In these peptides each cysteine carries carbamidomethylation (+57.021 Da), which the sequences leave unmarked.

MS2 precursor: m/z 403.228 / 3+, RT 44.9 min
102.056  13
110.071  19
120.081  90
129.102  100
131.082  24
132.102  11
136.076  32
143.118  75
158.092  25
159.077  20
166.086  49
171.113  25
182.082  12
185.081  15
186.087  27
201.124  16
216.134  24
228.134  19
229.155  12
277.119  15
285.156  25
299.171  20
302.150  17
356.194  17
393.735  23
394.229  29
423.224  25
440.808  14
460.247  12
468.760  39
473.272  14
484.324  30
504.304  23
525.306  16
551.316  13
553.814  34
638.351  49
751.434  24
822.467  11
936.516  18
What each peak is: 166.086 is y1, 423.224 is y3, 551.316 is y4, 638.351 is y5, 751.434 is y6, 822.467 is y7, 936.516 is y8, 468.760 is y8^2, 525.306 is y9^2, 553.814 is y10^2, 159.077 is b2, 277.119 is y2-H2O, 460.247 is y8-NH3^2, 131.082 is a2, 143.118 is internal GI-CO, 158.092 is internal NA-CO, 171.113 is internal GI, 186.087 is internal NA, 201.124 is internal IS, 216.134 is internal SK, 228.134 is internal IN, 285.156 is internal GIN, 299.171 is internal INA, 356.194 is internal GINA, 473.272 is internal SKKE, 102.056 is immonium E, 120.081 is immonium F
Peptide: TGINAISKKEF [99%]
PTMs: none; Molecular formula: C54H90N14O17; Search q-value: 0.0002; Protein match: Actin-related protein 3 (ACTR3, P61158); Species: Homo sapiens; Measured neutral mass: 1206.662 Da; Stretches of unproven order: K9-E10

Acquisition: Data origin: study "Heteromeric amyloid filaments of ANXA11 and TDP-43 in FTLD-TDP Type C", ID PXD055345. Organism: Homo sapiens. Proteins were cut into peptides with chymotrypsin. Precursors were fragmented using HCD; instrument: Q Exactive Plus.